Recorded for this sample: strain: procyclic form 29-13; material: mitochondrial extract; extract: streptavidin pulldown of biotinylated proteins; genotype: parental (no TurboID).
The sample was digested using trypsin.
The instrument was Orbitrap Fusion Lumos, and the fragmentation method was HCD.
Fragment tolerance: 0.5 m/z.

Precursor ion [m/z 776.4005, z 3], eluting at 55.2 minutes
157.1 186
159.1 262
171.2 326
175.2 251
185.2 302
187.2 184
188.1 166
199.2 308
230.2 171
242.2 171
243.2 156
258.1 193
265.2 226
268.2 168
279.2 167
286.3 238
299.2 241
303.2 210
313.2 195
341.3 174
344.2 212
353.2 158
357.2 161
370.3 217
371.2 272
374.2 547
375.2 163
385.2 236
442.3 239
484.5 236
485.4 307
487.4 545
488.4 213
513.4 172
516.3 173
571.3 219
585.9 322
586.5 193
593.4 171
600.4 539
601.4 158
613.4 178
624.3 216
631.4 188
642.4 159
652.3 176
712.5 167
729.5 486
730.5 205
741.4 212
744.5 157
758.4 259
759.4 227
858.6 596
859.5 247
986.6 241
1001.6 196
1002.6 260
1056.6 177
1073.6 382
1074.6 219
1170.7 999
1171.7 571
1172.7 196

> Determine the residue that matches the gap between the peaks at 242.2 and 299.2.
For a gap of 57.0, the match is glycine (G), with residue mass 57.0.

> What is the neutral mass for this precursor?
Neutral mass: 2326.180 Da; formula: (m/z − 1.00728) × 3.

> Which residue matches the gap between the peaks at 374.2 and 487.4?
A difference of 113.2 is observed; it matches leucine or isoleucine (L/I), residue mass 113.1.

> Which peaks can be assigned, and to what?
1170.7 -> y10, 858.6 -> y7, 1171.7 -> y10 iso1, 374.2 -> y3, 487.4 -> y4, 600.4 -> y5, 729.5 -> y6, 1073.6 -> y9, 585.9 -> y10 2+, 485.4 -> a6, 175.2 -> y1, 859.5 -> y7 iso1, 986.6 -> y8, 299.2 -> b4, 1074.6 -> y9 iso1, 370.3 -> a5, 488.4 -> y4 iso1, 741.4 -> b8, 303.2 -> y2, 730.5 -> y6 iso1, 157.1 -> y1-H2O, 1056.6 -> y9-NH3, 513.4 -> b6, 242.2 -> b3, 712.5 -> y6-NH3, 375.2 -> y3 iso1, 357.2 -> y3-NH3, 601.4 -> y5 iso1

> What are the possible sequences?
GALGVDVESSLEPSQEEIIAQR (prob. 0.98)

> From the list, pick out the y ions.
y1, y2, y3, y4, y5, y6, y7, y8, y9 and y10.